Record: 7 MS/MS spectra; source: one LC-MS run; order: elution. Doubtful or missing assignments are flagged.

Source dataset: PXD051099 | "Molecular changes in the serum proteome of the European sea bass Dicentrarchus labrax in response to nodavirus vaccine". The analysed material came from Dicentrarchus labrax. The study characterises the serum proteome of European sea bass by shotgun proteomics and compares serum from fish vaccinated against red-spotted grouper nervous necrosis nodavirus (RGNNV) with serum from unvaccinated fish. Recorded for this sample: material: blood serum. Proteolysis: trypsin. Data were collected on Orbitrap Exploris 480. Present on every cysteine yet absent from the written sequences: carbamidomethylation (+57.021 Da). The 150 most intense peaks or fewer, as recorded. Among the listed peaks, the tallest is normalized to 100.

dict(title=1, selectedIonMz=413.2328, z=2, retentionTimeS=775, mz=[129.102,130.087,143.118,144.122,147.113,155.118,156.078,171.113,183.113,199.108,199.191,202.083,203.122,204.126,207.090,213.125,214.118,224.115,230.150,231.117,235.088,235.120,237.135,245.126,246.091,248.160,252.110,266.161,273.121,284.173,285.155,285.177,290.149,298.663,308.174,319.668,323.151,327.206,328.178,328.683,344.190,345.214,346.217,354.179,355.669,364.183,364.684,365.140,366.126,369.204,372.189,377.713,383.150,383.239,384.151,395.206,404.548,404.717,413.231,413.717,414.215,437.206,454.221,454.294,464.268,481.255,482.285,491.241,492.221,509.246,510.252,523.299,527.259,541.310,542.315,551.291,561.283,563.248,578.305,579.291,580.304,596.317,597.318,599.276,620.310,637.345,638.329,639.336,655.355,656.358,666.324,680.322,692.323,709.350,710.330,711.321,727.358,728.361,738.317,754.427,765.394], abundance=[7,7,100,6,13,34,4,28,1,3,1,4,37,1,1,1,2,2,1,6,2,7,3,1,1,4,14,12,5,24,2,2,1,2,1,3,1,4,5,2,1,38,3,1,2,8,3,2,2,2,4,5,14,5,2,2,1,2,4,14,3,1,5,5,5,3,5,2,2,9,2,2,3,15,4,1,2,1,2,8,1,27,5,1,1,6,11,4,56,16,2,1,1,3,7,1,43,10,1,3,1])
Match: AVNSAVHK (prob. 0.99)
Annotation: 129.102 [y(1)-H2O], 130.087 [y(1)-NH3], 143.118 [a(2)], 144.122 [a(2) isotope], 147.113 [y(1)], 171.113 [b(2)], 202.083 [internal NS], 214.118 [internal VN], 237.135 [internal VH], 266.161 [y(2)-H2O], 273.121 [internal NSA], 284.173 [y(2)], 285.155 [b(3)], 285.177 [y(2) isotope], 308.174 [internal AVH], 319.668 [y(6)-NH3++], 328.178 [y(6)++], 328.683 [y(6)++ isotope], 354.179 [b(4)-H2O], 369.204 [y(7)-NH3++], 372.189 [b(4)], 377.713 [y(7)++], 383.239 [y(3)], 395.206 [internal SAVH], 404.717 [precursor-NH3++], 413.231 [precursor++], 523.299 [y(5)-H2O], 541.310 [y(5)], 542.315 [y(5) isotope], 637.345 [y(6)-H2O], 638.329 [y(6)-NH3], 639.336 [y(6)-NH3 isotope], 655.355 [y(6)], 656.358 [y(6) isotope], 754.427 [y(7)]
Probable second peptide in the scan: VMNHPTK (2+), giving 231.117 [b(2)], 248.160 [y(2)], 345.214 [y(3)], 596.317 [y(5)], 680.322 [b(6)], 727.358 [y(6)]

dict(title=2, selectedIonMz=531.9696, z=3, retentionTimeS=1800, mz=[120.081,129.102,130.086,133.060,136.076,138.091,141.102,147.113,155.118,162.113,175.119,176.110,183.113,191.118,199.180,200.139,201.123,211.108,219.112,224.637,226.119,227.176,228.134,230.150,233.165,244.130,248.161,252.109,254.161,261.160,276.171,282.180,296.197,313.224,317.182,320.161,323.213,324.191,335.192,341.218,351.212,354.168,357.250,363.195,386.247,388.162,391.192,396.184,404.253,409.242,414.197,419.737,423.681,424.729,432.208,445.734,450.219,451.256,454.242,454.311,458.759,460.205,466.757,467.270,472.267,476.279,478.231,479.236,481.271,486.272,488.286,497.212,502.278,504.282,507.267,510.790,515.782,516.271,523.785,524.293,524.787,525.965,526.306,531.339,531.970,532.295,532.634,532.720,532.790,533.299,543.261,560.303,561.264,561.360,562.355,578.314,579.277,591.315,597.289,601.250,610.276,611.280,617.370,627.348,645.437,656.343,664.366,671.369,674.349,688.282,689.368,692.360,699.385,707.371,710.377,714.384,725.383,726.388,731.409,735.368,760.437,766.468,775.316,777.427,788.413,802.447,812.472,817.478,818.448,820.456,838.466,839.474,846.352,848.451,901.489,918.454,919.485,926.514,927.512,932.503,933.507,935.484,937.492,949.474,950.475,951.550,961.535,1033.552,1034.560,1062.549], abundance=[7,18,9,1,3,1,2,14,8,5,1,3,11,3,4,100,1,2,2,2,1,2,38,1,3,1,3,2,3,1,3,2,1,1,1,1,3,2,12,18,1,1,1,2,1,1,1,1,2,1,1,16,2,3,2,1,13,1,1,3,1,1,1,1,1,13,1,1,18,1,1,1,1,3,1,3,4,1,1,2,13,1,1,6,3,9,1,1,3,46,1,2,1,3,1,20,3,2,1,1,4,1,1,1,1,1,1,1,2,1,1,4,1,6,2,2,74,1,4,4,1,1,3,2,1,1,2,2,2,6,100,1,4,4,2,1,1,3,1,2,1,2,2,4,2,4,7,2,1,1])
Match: RPPPLTDGDIKGSLK (prob. 0.90)
Annotation: 129.102 [y(1)-H2O], 130.086 [y(1)-NH3], 147.113 [y(1)], 176.110 [b(3)++], 224.637 [b(4)++], 254.161 [b(2)], 351.212 [b(3)], 404.253 [y(4)], 409.242 [y(8)++], 466.757 [y(9)++], 525.965 [precursor-H2O+++], 531.970 [precursor+++], 777.427 [b(7)], 817.478 [y(8)], 932.503 [y(9)], 933.507 [y(9) isotope], 949.474 [b(9)], 950.475 [b(9) isotope], 1033.552 [y(10)], 1034.560 [a(10)], 1062.549 [b(10)]
Probable second peptide in the scan: HNLNMPPLK (2+), giving 252.109 [b(2)], 357.250 [y(3)], 479.236 [b(4)], 610.276 [b(5)], 699.385 [y(6)], 812.472 [y(7)], 926.514 [y(8)]

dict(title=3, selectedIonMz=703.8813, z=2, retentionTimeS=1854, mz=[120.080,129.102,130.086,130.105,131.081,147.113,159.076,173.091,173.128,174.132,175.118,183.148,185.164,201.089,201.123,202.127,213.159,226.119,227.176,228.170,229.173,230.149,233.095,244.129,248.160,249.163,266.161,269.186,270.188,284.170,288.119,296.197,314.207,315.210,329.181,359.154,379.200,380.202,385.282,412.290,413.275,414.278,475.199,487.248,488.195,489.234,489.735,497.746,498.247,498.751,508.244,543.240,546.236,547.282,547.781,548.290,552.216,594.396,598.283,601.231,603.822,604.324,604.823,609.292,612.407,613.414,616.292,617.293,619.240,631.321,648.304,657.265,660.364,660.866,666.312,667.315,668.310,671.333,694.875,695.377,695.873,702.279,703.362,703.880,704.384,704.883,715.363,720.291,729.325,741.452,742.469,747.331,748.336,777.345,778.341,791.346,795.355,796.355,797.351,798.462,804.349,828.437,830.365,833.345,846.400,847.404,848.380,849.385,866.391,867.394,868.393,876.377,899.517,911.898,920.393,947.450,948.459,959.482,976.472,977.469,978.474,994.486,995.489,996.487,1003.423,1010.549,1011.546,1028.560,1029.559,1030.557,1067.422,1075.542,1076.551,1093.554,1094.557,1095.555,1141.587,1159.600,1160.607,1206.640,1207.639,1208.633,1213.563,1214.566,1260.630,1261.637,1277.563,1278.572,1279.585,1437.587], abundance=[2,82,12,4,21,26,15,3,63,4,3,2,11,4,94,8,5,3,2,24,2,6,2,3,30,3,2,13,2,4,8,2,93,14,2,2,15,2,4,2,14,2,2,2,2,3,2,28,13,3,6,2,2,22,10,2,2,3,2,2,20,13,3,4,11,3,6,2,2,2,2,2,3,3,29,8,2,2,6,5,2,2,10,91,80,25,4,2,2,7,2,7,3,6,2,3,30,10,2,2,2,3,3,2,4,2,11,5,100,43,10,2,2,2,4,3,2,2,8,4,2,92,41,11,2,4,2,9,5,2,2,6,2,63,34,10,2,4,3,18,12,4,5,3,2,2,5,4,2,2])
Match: SLIVKAEGTEMTK (prob. 0.99)
Annotation: 129.102 [y(1)-H2O], 130.086 [y(1)-NH3], 130.105 [y(1)-H2O isotope], 147.113 [y(1)], 173.128 [a(2)], 174.132 [a(2) isotope], 185.164 [internal IV-CO], 201.123 [b(2)], 202.127 [b(2) isotope], 213.159 [internal IV], 227.176 [internal LI], 228.170 [internal VK], 229.173 [internal VK isotope], 230.149 [y(2)-H2O], 233.095 [internal MT], 248.160 [y(2)], 249.163 [y(2) isotope], 296.197 [b(3)-H2O], 314.207 [b(3)], 315.210 [b(3) isotope], 329.181 [internal KAE], 379.200 [y(3)], 380.202 [y(3) isotope], 385.282 [a(4)], 412.290 [internal IVKA], 413.275 [b(4)], 414.278 [b(4) isotope], 489.234 [y(9)-NH3++], 489.735 [y(9)-NH3++ isotope], 497.746 [y(9)++], 498.247 [y(9)++ isotope], 498.751 [y(9)++ 2nd isotope], 508.244 [y(4)], 547.282 [y(10)++], 547.781 [y(10)++ isotope], 594.396 [b(6)-H2O], 603.822 [y(11)++], 604.324 [y(11)++ isotope], 604.823 [y(11)++ 2nd isotope], 609.292 [y(5)], 612.407 [b(6)], 613.414 [b(6) isotope], 648.304 [y(6)-H2O], 660.364 [y(12)++], 660.866 [y(12)++ isotope], 666.312 [y(6)], 667.315 [y(6) isotope], 694.875 [precursor-H2O++], 695.377 [precursor-H2O++ isotope], 695.873 [precursor-H2O++ 2nd isotope], 703.880 [precursor++], 704.384 [precursor++ isotope], 704.883 [precursor++ 2nd isotope], 741.452 [b(7)], 777.345 [y(7)-H2O], 795.355 [y(7)], 796.355 [y(7) isotope], 848.380 [y(8)-H2O], 849.385 [y(8)-H2O isotope], 866.391 [y(8)], 867.394 [y(8) isotope], 868.393 [y(8) 2nd isotope], 899.517 [b(9)], 976.472 [y(9)-H2O], 977.469 [y(9)-H2O isotope], 978.474 [y(9)-H2O 2nd isotope], 994.486 [y(9)], 995.489 [y(9) isotope], 996.487 [y(9) 2nd isotope], 1010.549 [b(10)-H2O], 1011.546 [b(10)-H2O isotope], 1028.560 [b(10)], 1029.559 [b(10) isotope], 1030.557 [b(10) 2nd isotope], 1075.542 [y(10)-H2O], 1076.551 [y(10)-H2O isotope], 1093.554 [y(10)], 1094.557 [y(10) isotope], 1095.555 [y(10) 2nd isotope], 1141.587 [b(11)-H2O], 1159.600 [b(11)], 1160.607 [b(11) isotope], 1206.640 [y(11)], 1207.639 [y(11) isotope], 1208.633 [y(11) 2nd isotope]
Probable second peptide in the scan: SAEAADKCPLM(+15.99)ECEFAHK (3+), giving 159.076 [b(2)], 284.170 [y(2)], 288.119 [b(3)], 359.154 [b(4)], 631.321 [y(5)], 791.346 [y(6)], 833.345 [b(8)], 920.393 [y(7)], 1067.422 [y(8)], 1277.563 [y(10)], 1437.587 [y(11)]

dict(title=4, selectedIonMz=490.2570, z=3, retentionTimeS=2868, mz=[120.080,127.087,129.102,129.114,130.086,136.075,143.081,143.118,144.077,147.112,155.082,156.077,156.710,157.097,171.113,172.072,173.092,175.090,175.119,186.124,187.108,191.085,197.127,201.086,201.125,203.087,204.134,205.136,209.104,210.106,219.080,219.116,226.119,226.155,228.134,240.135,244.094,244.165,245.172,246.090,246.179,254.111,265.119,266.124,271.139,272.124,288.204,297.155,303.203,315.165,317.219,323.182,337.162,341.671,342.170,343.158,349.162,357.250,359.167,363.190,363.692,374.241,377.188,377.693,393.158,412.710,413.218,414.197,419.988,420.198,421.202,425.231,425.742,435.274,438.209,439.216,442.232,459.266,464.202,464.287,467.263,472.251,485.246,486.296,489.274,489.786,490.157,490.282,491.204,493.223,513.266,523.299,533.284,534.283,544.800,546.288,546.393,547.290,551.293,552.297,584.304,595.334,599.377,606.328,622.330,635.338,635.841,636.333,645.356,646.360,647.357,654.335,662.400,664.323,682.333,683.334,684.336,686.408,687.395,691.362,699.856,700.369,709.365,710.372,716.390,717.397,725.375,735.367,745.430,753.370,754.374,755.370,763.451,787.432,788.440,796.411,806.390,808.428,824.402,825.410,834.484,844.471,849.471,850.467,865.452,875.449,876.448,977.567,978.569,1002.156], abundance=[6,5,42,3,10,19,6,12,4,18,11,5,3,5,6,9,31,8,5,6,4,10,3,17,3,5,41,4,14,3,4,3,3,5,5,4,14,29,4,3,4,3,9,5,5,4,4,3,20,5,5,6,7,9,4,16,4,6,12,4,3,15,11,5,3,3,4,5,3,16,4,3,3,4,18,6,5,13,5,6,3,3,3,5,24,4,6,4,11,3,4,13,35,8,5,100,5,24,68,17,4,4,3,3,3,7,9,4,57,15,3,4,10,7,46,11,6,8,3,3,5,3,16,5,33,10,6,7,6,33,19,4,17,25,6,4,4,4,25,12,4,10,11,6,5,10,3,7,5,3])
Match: AHGATIMAAVGDAVGK (prob. 0.99)
Annotation: 129.102 [y(1)-H2O], 130.086 [y(1)-NH3], 143.081 [internal AA], 143.118 [internal AV-CO], 147.112 [y(1)], 155.082 [internal AT-H2O], 157.097 [internal VG], 171.113 [internal AV], 173.092 [internal AT], 175.090 [internal MA-CO], 186.124 [y(2)-H2O], 187.108 [y(2)-NH3], 203.087 [internal MA], 204.134 [y(2)], 205.136 [y(2) isotope], 209.104 [b(2)], 210.106 [b(2) isotope], 228.134 [internal AVG], 244.094 [internal GDA], 266.124 [internal HGA], 272.124 [internal VGD], 303.203 [y(3)], 323.182 [y(7)++], 337.162 [b(4)], 341.671 [b(7)++], 342.170 [b(7)++ isotope], 343.158 [internal AVGD], 374.241 [y(4)], 377.188 [b(8)++], 377.693 [b(8)++ isotope], 412.710 [b(9)++], 420.198 [b(5)-H2O], 421.202 [b(5)-H2O isotope], 438.209 [b(5)], 439.216 [b(5) isotope], 523.299 [a(6)], 533.284 [b(6)-H2O], 534.283 [b(6)-H2O isotope], 546.288 [y(6)], 547.290 [y(6) isotope], 551.293 [b(6)], 552.297 [b(6) isotope], 645.356 [y(7)], 646.360 [y(7) isotope], 654.335 [a(7)], 664.323 [b(7)-H2O], 682.333 [b(7)], 683.334 [b(7) isotope], 684.336 [b(7) 2nd isotope], 716.390 [y(8)], 717.397 [y(8) isotope], 725.375 [a(8)], 735.367 [b(8)-H2O], 753.370 [b(8)], 754.374 [b(8) isotope], 787.432 [y(9)], 788.440 [y(9) isotope], 796.411 [a(9)], 806.390 [b(9)-H2O], 824.402 [b(9)], 825.410 [b(9) isotope]

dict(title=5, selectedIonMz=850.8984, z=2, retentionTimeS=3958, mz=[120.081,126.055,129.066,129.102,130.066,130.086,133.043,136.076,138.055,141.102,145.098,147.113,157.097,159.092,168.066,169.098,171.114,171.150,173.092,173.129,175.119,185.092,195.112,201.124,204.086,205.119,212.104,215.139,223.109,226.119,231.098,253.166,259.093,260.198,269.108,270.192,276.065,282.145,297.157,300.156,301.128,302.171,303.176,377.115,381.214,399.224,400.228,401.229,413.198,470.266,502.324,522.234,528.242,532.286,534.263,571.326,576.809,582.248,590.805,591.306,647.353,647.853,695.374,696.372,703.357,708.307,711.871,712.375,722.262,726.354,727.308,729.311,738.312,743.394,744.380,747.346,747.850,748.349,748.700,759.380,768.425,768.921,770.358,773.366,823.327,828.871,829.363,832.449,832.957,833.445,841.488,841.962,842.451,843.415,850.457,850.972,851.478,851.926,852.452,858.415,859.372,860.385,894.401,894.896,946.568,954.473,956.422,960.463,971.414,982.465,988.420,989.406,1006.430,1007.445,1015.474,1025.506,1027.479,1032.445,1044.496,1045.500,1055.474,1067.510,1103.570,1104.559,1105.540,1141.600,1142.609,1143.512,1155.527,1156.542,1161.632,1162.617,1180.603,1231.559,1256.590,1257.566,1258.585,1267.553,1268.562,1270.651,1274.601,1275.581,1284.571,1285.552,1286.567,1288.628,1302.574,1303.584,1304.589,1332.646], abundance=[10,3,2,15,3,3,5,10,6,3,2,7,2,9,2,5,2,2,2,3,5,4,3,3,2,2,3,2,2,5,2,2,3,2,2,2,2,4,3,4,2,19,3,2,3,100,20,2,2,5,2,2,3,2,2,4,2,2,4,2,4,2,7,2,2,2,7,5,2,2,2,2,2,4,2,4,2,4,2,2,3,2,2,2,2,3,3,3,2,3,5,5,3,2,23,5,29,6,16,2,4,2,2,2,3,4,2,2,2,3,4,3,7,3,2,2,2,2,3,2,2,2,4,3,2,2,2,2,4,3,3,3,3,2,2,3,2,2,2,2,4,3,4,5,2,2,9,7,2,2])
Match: EEWDKGNFPQAPPSV (prob. 0.99)
Annotation: 120.081 [Imm-F], 141.102 [internal AP-CO], 157.097 [internal PS-CO], 159.092 [Imm-W], 169.098 [internal AP], 185.092 [internal PS], 195.112 [internal PP], 205.119 [y(2)], 226.119 [internal PQ], 231.098 [a(2)], 259.093 [b(2)], 282.145 [internal PPS], 297.157 [internal PQA], 302.171 [y(3)], 303.176 [y(3) isotope], 381.214 [y(4)-H2O], 399.224 [y(4)], 400.228 [y(4) isotope], 401.229 [y(4) 2nd isotope], 470.266 [y(5)], 695.374 [y(7)], 696.372 [y(7) isotope], 727.308 [b(6)-H2O], 842.451 [y(8)], 859.372 [b(7)], 988.420 [b(8)-H2O], 989.406 [b(8)-NH3], 1006.430 [b(8)], 1141.600 [y(11)], 1142.609 [y(11) isotope], 1231.559 [b(10)], 1284.571 [b(11)-H2O], 1285.552 [b(11)-NH3], 1286.567 [b(11)-NH3 isotope], 1302.574 [b(11)], 1303.584 [b(11) isotope], 1304.589 [b(11) 2nd isotope]

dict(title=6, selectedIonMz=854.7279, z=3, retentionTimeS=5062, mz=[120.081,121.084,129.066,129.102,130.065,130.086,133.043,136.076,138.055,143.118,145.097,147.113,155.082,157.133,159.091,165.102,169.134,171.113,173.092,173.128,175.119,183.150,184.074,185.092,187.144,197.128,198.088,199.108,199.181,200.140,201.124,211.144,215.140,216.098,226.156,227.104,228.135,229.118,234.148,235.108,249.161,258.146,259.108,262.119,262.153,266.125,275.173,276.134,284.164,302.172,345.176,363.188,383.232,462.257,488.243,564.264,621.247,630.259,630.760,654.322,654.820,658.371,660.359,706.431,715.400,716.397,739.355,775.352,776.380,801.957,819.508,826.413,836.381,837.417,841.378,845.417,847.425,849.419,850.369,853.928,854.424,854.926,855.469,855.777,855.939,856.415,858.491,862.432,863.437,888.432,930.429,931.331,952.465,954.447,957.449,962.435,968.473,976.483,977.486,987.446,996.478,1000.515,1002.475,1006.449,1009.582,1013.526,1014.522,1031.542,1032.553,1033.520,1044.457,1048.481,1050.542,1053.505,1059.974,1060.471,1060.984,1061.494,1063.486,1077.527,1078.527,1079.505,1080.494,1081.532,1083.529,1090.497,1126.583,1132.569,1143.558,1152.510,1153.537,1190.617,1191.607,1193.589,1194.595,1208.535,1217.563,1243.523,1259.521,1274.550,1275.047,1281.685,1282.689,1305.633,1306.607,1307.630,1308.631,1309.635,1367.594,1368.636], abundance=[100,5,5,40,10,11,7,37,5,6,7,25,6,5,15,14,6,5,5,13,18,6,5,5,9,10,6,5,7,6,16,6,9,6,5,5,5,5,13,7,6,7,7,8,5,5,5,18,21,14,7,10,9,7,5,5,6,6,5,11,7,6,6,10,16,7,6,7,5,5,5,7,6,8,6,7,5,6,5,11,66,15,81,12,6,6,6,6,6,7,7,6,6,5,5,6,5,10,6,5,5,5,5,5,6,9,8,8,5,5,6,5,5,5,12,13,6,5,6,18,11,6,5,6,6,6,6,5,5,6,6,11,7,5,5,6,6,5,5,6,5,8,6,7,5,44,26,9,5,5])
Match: FSMSSEM(+15.99)DLNTLLTNM(+15.99)GPVVESK (prob. 0.55) / FSM(+15.99)SSEMDLNTLLTNM(+15.99)GPVVESK (prob. 0.45)
Same sequence; the site is what is uncertain.
Annotation for the leading candidate: 120.081 [Imm-F], 121.084 [Imm-F isotope], 129.102 [y(1)-H2O], 130.086 [y(1)-NH3], 147.113 [y(1)], 173.092 [y(3)-H2O++], 234.148 [y(2)], 235.108 [b(2)], 345.176 [y(3)-H2O], 363.188 [y(3)], 462.257 [y(4)], 658.371 [y(6)], 715.400 [y(7)], 845.417 [y(8)-NH3], 862.432 [y(8)], 863.437 [y(8) isotope], 931.331 [b(8)], 976.483 [y(9)], 977.486 [y(9) isotope], 1013.526 [y(10)-CH4SO], 1014.522 [y(10)-CH4SO isotope], 1077.527 [y(10)], 1078.527 [y(10) isotope], 1090.497 [y(20)-NH3++], 1190.617 [y(11)]

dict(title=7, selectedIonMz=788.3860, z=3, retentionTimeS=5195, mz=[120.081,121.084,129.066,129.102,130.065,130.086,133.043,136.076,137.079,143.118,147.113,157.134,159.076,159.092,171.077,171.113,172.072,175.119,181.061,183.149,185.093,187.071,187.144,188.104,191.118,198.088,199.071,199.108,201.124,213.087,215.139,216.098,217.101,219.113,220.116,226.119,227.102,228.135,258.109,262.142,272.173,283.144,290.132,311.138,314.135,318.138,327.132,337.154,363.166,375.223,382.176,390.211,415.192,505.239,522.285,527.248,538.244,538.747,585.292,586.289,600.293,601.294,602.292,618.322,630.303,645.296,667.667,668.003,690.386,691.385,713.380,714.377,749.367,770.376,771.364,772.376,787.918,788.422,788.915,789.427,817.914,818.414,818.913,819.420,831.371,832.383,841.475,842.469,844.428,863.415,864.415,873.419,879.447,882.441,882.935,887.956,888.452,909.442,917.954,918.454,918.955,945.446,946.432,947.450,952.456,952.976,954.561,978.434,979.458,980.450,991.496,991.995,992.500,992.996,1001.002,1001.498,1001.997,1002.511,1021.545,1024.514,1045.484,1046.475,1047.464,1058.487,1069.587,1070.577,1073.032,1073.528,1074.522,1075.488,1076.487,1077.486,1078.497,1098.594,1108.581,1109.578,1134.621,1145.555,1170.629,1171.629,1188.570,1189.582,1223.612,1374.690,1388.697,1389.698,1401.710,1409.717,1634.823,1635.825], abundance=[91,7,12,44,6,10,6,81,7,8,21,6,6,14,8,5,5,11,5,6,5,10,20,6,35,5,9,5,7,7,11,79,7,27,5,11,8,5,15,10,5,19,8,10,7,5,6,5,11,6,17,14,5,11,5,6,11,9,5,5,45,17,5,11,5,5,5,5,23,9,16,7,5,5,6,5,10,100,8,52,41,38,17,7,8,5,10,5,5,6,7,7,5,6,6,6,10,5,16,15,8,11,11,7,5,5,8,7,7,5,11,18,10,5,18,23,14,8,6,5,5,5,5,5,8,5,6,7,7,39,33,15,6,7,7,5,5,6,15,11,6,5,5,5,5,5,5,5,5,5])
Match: AFYFAEPQSVDFRDPAFLDK (prob. 0.99)
Annotation: 120.081 [Imm-F], 121.084 [Imm-F isotope], 129.102 [y(1)-H2O], 130.086 [y(1)-NH3], 136.076 [Imm-Y], 137.079 [Imm-Y isotope], 147.113 [y(1)], 191.118 [a(2)], 219.113 [b(2)], 220.116 [b(2) isotope], 262.142 [y(2)], 375.223 [y(3)], 382.176 [b(3)], 522.285 [y(4)], 527.248 [internal PQSVD], 600.293 [b(5)], 601.294 [b(5) isotope], 602.292 [b(5) 2nd isotope], 690.386 [y(6)], 691.385 [y(6) isotope], 771.364 [b(13)-NH3++], 817.914 [y(14)++], 818.414 [y(14)++ isotope], 818.913 [y(14)++ 2nd isotope], 819.420 [y(14)++ 3rd isotope], 873.419 [y(15)-H2O++], 882.441 [y(15)++], 882.935 [y(15)++ isotope], 909.442 [y(16)-NH3++], 917.954 [y(16)++], 918.454 [y(16)++ isotope], 918.955 [y(16)++ 2nd isotope], 991.496 [y(17)++], 991.995 [y(17)++ isotope], 992.500 [y(17)++ 2nd isotope], 992.996 [y(17)++ 3rd isotope], 1073.032 [y(18)++], 1073.528 [y(18)++ isotope], 1108.581 [y(9)], 1109.578 [y(9) isotope], 1223.612 [y(10)], 1409.717 [y(12)], 1634.823 [y(14)], 1635.825 [y(14) isotope]